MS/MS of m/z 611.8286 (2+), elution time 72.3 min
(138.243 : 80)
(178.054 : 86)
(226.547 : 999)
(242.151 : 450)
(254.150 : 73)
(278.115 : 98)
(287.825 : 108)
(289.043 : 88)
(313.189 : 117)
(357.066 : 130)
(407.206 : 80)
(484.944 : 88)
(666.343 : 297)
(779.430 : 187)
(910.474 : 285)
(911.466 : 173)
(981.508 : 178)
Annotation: b3 242.15, internal YN 278.12, b4 313.19, y5 666.34, y6 779.43, y7 910.47, y8 981.51
Sequence: GALAMIYNIEK
P(correct): 90%
Modifications: none
Formula: C55H91N13O16S
Error: -0.1 ppm
Explained intensity: 46%
Bond coverage: 4 of 10
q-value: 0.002
Residues the ladder does not order: G1-L3, Y7-K11

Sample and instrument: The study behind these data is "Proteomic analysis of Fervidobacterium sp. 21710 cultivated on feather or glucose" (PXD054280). Sample conditions: organism: Fervidobacterium sp; strain: DSM 21710; genome: CP126500. Protein cleavage by trypsin. Mass spectrometer used: Orbitrap Exploris 480.